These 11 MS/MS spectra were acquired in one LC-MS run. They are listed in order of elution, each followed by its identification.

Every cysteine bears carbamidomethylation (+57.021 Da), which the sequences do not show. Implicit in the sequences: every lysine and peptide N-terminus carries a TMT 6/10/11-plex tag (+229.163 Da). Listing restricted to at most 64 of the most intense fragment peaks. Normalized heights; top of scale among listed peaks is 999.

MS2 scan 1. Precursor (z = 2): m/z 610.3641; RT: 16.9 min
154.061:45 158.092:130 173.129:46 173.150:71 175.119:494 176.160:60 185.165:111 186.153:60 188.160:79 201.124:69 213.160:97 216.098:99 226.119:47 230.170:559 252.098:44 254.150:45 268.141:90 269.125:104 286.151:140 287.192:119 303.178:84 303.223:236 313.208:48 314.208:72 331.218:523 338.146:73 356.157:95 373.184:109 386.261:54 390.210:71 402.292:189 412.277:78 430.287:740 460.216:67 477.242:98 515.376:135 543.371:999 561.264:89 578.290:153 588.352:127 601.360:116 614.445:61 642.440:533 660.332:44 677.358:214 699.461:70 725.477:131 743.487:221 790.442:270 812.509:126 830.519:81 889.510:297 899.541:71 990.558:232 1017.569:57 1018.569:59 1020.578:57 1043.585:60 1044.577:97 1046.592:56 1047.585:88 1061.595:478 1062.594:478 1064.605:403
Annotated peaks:
* 175.119 = y1
* 303.178 = y2
* 390.210 = y3
* 477.242 = y4
* 578.290 = y5
* 677.358 = y6
* 790.442 = y7
* 889.510 = y8
* 331.218 = b1
* 430.287 = b2
* 543.371 = b3
* 642.440 = b4
* 743.487 = b5
* 830.519 = b6
* 158.092 = y1-NH3
* 286.151 = y2-NH3
* 373.184 = y3-NH3
* 460.216 = y4-NH3
* 561.264 = y5-NH3
* 660.332 = y6-NH3
* 412.277 = b2-H2O
* 725.477 = b5-H2O
* 812.509 = b6-H2O
* 899.541 = b7-H2O
* 303.223 = a1
* 402.292 = a2
* 515.376 = a3
* 614.445 = a4
* 601.360 = parent-H2O²⁺
* 173.129 = internal VT-CO
* 185.165 = internal VI-CO
* 201.124 = internal VT
* 213.160 = internal VI
* 216.098 = internal SQ
* 314.208 = internal IVT
* 230.170 = whole tag
Best hit: TVIVTSSQR
Confidence: 99%
Modifications: only the fixed ones
Precursor error: +0.1 ppm
Matched intensity: 70%
Bond coverage: 8 of 8
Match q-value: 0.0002
Stretches of unproven order: none

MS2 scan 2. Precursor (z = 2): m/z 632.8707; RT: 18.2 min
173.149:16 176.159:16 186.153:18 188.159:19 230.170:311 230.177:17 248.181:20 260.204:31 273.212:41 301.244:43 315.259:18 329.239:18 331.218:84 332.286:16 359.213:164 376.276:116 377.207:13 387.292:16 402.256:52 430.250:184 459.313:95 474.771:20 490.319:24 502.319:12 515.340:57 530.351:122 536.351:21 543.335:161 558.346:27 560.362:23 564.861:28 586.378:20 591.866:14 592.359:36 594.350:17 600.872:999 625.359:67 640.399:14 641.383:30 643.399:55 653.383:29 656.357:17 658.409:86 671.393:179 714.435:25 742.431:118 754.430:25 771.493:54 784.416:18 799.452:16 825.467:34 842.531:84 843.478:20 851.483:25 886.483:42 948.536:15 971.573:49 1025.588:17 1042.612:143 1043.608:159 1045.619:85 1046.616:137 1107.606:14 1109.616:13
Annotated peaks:
* 376.276 = y1
* 594.350 = y3
* 359.213 = b1
* 430.250 = b2
* 543.335 = b3
* 671.393 = b4
* 742.431 = b5
* 459.313 = y2-CH4SO
* 530.351 = y3-CH4SO
* 658.409 = y4-CH4SO
* 771.493 = y5-CH4SO
* 842.531 = y6-CH4SO
* 653.383 = b4-H2O
* 825.467 = b6-CH4SO
* 331.218 = a1
* 402.256 = a2
* 515.340 = a3
* 643.399 = a4
* 714.435 = a5
* 600.872 = parent-CH4SO²⁺
* 230.170 = whole tag
Best hit: EALQAM(+15.99)K
Confidence: 99%
Modifications: oxidation on M6
Precursor error: +0.5 ppm
Matched intensity: 68%
Bond coverage: 6 of 6
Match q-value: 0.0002
Stretches of unproven order: none

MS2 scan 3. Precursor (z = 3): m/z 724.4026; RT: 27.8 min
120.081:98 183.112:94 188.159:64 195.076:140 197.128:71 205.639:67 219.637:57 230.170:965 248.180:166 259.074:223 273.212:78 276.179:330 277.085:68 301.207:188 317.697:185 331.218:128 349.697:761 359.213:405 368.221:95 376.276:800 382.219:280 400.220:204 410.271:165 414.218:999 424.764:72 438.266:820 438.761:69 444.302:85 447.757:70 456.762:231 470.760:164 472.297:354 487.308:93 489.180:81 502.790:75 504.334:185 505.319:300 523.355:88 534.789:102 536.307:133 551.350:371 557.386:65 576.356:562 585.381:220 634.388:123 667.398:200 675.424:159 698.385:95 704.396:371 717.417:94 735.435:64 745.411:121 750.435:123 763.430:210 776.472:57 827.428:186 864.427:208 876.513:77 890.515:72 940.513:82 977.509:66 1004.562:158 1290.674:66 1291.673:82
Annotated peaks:
* 376.276 = y1
* 505.319 = y2
* 576.356 = y3
* 675.424 = y4
* 776.472 = y5
* 890.515 = y7
* 1004.562 = y8
* 301.207 = b1
* 438.266 = b2
* 219.637 = b2²⁺
* 551.350 = b3
* 276.179 = b3²⁺
* 698.385 = b4
* 349.697 = b4²⁺
* 827.428 = b5
* 414.218 = b5²⁺
* 940.513 = b6
* 470.760 = b6²⁺
* 534.789 = b7²⁺
* 487.308 = y2-H2O
* 634.388 = b4-CH4SO
* 763.430 = b5-CH4SO
* 876.513 = b6-CH4SO
* 273.212 = a1
* 410.271 = a2
* 523.355 = a3
* 259.074 = internal M(+15.99)E-H2O
* 277.085 = internal M(+15.99)E
* 230.170 = whole tag
Best hit: AHLM(+15.99)EIQVNGGTVAEK
Confidence: 99%
Modifications: oxidation on M4
Precursor error: +1.7 ppm
Matched intensity: 62%
Bond coverage: 14 of 15
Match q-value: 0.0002
Stretches of unproven order: none
Looks chimeric with: ELICPACK, 2+, precursor 724.90. Ions: b2 472.297, y2 536.307, b3 585.381, y4 704.396, b4 745.411, y5 864.427, y6 977.509

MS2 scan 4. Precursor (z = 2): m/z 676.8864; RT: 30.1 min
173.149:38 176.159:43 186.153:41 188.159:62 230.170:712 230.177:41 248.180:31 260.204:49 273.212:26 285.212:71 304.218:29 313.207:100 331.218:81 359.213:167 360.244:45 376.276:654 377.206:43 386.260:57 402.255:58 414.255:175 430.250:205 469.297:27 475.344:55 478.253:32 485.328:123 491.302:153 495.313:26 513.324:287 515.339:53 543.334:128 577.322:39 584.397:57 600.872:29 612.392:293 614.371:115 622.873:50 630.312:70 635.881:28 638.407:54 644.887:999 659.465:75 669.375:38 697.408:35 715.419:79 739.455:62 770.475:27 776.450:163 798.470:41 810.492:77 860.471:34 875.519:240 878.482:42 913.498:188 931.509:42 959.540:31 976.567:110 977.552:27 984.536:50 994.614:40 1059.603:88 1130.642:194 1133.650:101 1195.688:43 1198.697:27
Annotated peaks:
* 376.276 = y1
* 491.302 = y2
* 776.450 = y4
* 875.519 = y5
* 976.567 = y6
* 377.206 = b1
* 478.253 = b2
* 577.322 = b3
* 959.540 = y6-NH3
* 414.255 = b2-CH4SO
* 513.324 = b3-CH4SO
* 612.392 = b4-CH4SO
* 798.470 = b5-CH4SO
* 913.498 = b6-CH4SO
* 644.887 = parent-CH4SO²⁺
* 230.170 = whole tag
Best hit: M(+15.99)TVVWDK
Confidence: 95%
Modifications: oxidation on M1
Precursor error: +0.5 ppm
Matched intensity: 58%
Bond coverage: 5 of 6
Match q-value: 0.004
Stretches of unproven order: V4-W5
Looks chimeric with: EAIATYVK, 2+, precursor 676.91. Ions: b2 430.250, y2 475.344, b3 543.334, b4 614.371, y3 638.407, b5 715.419, y4 739.455, y5 810.492, b6 878.482, b7 977.552, y7 994.614

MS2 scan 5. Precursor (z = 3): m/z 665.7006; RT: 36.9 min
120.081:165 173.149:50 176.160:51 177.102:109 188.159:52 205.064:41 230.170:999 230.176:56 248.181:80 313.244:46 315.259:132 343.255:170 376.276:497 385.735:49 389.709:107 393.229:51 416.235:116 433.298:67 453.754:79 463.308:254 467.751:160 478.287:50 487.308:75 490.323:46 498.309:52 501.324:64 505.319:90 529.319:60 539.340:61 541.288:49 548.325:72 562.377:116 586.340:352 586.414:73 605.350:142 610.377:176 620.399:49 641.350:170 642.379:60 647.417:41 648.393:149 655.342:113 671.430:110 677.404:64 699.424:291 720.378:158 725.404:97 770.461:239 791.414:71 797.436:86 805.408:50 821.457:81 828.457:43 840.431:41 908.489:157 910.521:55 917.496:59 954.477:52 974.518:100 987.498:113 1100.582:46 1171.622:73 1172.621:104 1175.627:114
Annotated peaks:
* 376.276 = y1
* 463.308 = y2
* 562.377 = y3
* 677.404 = y4
* 821.457 = y6
* 908.489 = y7
* 416.235 = b2
* 529.319 = b3
* 586.340 = b4
* 699.424 = b5
* 770.461 = b6
* 917.496 = b7
* 974.518 = b8
* 910.521 = b8-CH4SO
* 501.324 = a3
* 671.430 = a5
* 230.170 = whole tag
Best hit: ADIGIAM(+15.99)GISGSDVSK
Confidence: 99%
Modifications: oxidation on M7
Precursor error: +2.0 ppm
Matched intensity: 48%
Bond coverage: 13 of 15
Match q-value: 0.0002
Stretches of unproven order: A1-D2, G11-S12

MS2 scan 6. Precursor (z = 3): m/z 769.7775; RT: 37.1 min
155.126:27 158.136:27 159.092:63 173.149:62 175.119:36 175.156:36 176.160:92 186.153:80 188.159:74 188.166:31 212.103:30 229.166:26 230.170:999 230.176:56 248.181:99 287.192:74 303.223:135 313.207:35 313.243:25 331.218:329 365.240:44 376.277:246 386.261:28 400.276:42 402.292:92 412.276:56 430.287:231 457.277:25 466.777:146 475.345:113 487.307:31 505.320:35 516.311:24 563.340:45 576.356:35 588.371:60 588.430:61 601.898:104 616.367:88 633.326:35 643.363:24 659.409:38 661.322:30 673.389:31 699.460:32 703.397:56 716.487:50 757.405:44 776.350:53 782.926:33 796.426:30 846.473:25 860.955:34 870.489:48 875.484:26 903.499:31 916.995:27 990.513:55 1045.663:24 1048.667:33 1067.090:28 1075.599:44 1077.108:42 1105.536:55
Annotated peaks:
* 376.277 = y1
* 475.345 = y2
* 588.430 = y3
* 716.487 = y4
* 601.898 = y6²⁺
* 659.409 = y7²⁺
* 331.218 = b1
* 430.287 = b2
* 616.367 = b3
* 703.397 = b4
* 875.484 = b6
* 990.513 = b7
* 1105.536 = b8
* 796.426 = b10²⁺
* 916.995 = b12²⁺
* 699.460 = y4-NH3
* 412.276 = b2-H2O
* 303.223 = a1
* 402.292 = a2
* 588.371 = a3
* 487.307 = internal KE
* 159.092 = immonium W
* 230.170 = whole tag
Best hit: TVWSTADDKEQLVK
Confidence: 99%
Modifications: only the fixed ones
Precursor error: +0.7 ppm
Matched intensity: 62%
Bond coverage: 11 of 13
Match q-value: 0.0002
Stretches of unproven order: T5-A6, K9-E10

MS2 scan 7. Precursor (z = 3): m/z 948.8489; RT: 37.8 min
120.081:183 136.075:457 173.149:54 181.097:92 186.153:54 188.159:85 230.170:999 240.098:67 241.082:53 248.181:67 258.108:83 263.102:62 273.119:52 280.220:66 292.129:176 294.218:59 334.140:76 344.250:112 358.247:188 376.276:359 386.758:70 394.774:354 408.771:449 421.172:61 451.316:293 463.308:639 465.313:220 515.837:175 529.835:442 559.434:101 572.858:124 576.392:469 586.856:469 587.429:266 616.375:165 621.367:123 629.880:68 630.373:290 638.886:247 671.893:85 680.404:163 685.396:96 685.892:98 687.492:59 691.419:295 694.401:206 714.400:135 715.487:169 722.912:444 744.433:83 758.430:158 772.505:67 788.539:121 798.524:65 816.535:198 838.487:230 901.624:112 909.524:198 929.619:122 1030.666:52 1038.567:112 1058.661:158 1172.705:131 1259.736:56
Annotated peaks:
* 376.276 = y1
* 463.308 = y2
* 576.392 = y3
* 691.419 = y4
* 838.487 = y5
* 909.524 = y6
* 1038.567 = y7
* 587.429 = b1
* 294.218 = b1²⁺
* 715.487 = b2
* 358.247 = b2²⁺
* 816.535 = b3
* 408.771 = b3²⁺
* 929.619 = b4
* 465.313 = b4²⁺
* 1058.661 = b5
* 529.835 = b5²⁺
* 1172.705 = b6
* 586.856 = b6²⁺
* 1259.736 = b7
* 630.373 = b7²⁺
* 694.401 = b8²⁺
* 722.912 = b9²⁺
* 758.430 = b10²⁺
* 798.524 = b3-H2O
* 621.367 = b7-H2O²⁺
* 685.396 = b8-H2O²⁺
* 685.892 = b8-NH3²⁺
* 714.400 = b9-NH3²⁺
* 559.434 = a1
* 687.492 = a2
* 788.539 = a3
* 901.624 = a4
* 1030.666 = a5
* 240.098 = internal QE-H2O
* 258.108 = internal QE
* 263.102 = internal FD
* 273.119 = internal SQG
* 292.129 = internal YQ
* 334.140 = internal AFD
* 421.172 = internal YQE
* 120.081 = immonium F
* 136.075 = immonium Y
* 230.170 = whole tag
Best hit: KQTIENSQGAYQEAFDISK
Confidence: 99%
Modifications: only the fixed ones
Precursor error: -0.9 ppm
Matched intensity: 79%
Bond coverage: 17 of 18
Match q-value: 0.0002
Stretches of unproven order: Y11-Q12

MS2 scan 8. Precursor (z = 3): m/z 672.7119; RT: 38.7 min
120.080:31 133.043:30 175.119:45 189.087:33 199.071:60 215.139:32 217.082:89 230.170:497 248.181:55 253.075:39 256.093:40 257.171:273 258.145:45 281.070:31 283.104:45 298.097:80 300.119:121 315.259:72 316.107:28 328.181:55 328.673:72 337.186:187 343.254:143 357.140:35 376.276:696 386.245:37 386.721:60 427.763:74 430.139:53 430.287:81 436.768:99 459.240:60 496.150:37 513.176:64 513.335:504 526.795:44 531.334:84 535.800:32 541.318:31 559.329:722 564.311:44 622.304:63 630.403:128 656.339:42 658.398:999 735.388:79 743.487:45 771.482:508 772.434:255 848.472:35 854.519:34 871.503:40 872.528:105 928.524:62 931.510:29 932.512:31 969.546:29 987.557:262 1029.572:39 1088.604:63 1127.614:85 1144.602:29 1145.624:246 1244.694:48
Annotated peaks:
* 376.276 = y1
* 513.335 = y2
* 257.171 = y2²⁺
* 337.186 = y3²⁺
* 772.434 = y4
* 386.721 = y4²⁺
* 871.503 = y5
* 928.524 = y6
* 1029.572 = y7
* 1144.602 = y8
* 343.254 = b1
* 430.287 = b2
* 559.329 = b3
* 658.398 = b4
* 771.482 = b5
* 872.528 = b6
* 987.557 = b7
* 1088.604 = b8
* 1145.624 = b9
* 1244.694 = b10
* 656.339 = y3-NH3
* 328.673 = y3-NH3²⁺
* 541.318 = b3-H2O
* 854.519 = b6-H2O
* 969.546 = b7-H2O
* 1127.614 = b9-H2O
* 315.259 = a1
* 531.334 = a3
* 630.403 = a4
* 743.487 = a5
* 189.087 = internal SE-CO
* 199.071 = internal SE-H2O
* 215.139 = internal IT
* 217.082 = internal SE
* 258.145 = internal TGV
* 298.097 = internal CH
* 133.043 = immonium C(cam)
* 230.170 = whole tag
Best hit: LSEVITDTGVVCHK
Confidence: 99%
Modifications: only the fixed ones
Precursor error: +0.6 ppm
Matched intensity: 84%
Bond coverage: 13 of 13
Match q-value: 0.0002
Stretches of unproven order: none

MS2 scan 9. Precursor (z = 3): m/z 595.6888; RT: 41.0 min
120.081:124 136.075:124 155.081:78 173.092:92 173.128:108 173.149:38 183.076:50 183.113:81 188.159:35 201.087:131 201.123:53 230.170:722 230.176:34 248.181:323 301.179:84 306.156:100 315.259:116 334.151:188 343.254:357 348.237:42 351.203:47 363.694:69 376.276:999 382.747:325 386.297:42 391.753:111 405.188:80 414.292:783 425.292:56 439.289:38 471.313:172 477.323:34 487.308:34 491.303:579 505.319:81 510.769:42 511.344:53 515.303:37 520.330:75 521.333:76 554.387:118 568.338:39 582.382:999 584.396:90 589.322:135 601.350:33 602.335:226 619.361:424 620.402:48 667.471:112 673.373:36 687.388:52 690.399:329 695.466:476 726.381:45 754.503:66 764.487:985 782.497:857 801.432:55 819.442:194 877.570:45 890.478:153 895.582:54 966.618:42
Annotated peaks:
* 376.276 = y1
* 491.303 = y2
* 619.361 = y3
* 690.399 = y4
* 819.442 = y5
* 890.478 = y6
* 343.254 = b1
* 414.292 = b2
* 511.344 = b3
* 582.382 = b4
* 695.466 = b5
* 782.497 = b6
* 895.582 = b7
* 966.618 = b8
* 601.350 = y3-H2O
* 301.179 = y3-H2O²⁺
* 673.373 = y4-NH3
* 801.432 = y5-H2O
* 764.487 = b6-H2O
* 877.570 = b7-H2O
* 315.259 = a1
* 386.297 = a2
* 554.387 = a4
* 667.471 = a5
* 754.503 = a6
* 173.092 = internal AE-CO
* 173.128 = internal LS-CO
* 183.076 = internal AE-H2O
* 183.113 = internal LS-H2O
* 201.087 = internal AE
* 201.123 = internal LS
* 230.170 = whole tag
Best hit: IAPALSIAEAQDK
Confidence: 99%
Modifications: only the fixed ones
Precursor error: -0.2 ppm
Matched intensity: 75%
Bond coverage: 12 of 12
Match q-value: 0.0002
Stretches of unproven order: none

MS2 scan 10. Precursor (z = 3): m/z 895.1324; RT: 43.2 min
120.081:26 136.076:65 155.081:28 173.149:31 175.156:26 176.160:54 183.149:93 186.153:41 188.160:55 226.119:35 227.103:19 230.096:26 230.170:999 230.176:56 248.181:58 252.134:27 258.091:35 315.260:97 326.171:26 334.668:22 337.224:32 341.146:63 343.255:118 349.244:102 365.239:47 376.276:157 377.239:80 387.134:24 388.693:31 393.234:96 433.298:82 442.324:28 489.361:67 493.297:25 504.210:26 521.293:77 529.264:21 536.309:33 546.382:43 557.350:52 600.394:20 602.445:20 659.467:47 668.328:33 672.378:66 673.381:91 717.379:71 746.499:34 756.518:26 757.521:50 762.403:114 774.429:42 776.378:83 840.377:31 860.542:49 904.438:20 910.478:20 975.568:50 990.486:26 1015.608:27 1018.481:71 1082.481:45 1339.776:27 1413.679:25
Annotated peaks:
* 376.276 = y1
* 489.361 = y2
* 602.445 = y3
* 659.467 = y4
* 746.499 = y5
* 860.542 = y6
* 975.568 = y7
* 1339.776 = y11
* 393.234 = b1
* 521.293 = b2
* 668.328 = b3
* 840.377 = b5
* 1082.481 = b7
* 776.378 = b5-CH4SO
* 904.438 = b6-CH4SO
* 1018.481 = b7-CH4SO
* 365.239 = a1
* 493.297 = a2
* 252.134 = internal PGP
* 326.171 = internal PID
* 136.076 = immonium Y
* 230.170 = whole tag
Best hit: YQM(+15.99)GDQNVYPGPIDNSGLLK
Confidence: 99%
Modifications: oxidation on M3
Precursor error: +0.9 ppm
Matched intensity: 51%
Bond coverage: 13 of 19
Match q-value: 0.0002
Stretches of unproven order: G4-D5, Q6-N7, V8-Y9, P10-I13

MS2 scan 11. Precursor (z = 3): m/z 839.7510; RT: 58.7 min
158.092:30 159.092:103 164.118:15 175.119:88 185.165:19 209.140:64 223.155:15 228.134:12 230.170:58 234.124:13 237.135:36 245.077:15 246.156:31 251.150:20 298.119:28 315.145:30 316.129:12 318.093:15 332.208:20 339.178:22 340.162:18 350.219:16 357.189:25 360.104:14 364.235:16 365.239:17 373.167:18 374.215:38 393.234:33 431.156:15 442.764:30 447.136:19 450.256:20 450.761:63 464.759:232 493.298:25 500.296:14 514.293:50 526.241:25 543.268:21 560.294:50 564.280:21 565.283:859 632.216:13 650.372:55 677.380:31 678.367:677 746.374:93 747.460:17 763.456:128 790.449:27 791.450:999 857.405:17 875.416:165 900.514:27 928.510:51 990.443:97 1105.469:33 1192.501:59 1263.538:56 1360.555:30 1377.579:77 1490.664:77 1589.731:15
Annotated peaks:
* 175.119 = y1
* 246.156 = y2
* 374.215 = y3
* 560.294 = y4
* 746.374 = y5
* 875.416 = y6
* 990.443 = y7
* 1105.469 = y8
* 1192.501 = y9
* 1263.538 = y10
* 1377.579 = y11
* 1490.664 = y12
* 1589.731 = y13
* 393.234 = b1
* 450.256 = b2
* 565.283 = b3
* 678.367 = b4
* 791.450 = b5
* 928.510 = b6
* 464.759 = b6²⁺
* 514.293 = b7²⁺
* 158.092 = y1-NH3
* 357.189 = y3-NH3
* 543.268 = y4-NH3
* 857.405 = y6-H2O
* 1360.555 = y11-NH3
* 365.239 = a1
* 650.372 = a4
* 763.456 = a5
* 900.514 = a6
* 209.140 = internal HV-CO
* 223.155 = internal LH-CO
* 228.134 = internal IN
* 237.135 = internal HV
* 245.077 = internal DE
* 251.150 = internal LH
* 298.119 = internal EW-H2O
* 315.145 = internal WQ
* 316.129 = internal EW
* 318.093 = internal SDD
* 350.219 = internal LHV
* 360.104 = internal DDE
* 364.235 = internal ILH
* 373.167 = internal WW
* 431.156 = internal DEW
* 447.136 = internal SDDE
* 159.092 = immonium W
* 230.170 = whole tag
Best hit: YGDILHVINASDDEWWQAR
Confidence: 99%
Modifications: only the fixed ones
Precursor error: +1.0 ppm
Matched intensity: 93%
Bond coverage: 18 of 18
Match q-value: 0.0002
Stretches of unproven order: none

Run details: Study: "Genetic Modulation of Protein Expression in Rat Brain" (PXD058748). The origin of the sample is Rattus norvegicus. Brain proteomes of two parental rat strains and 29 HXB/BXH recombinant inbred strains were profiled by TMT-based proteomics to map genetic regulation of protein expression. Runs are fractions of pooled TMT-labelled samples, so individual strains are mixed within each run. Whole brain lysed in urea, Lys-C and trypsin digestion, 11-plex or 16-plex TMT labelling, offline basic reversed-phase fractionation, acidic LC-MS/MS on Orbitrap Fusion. Sample conditions: material: whole brain. Enzymatic digestion was performed using trypsin. The instrument in this experiment was Orbitrap Fusion; ions were fragmented by HCD.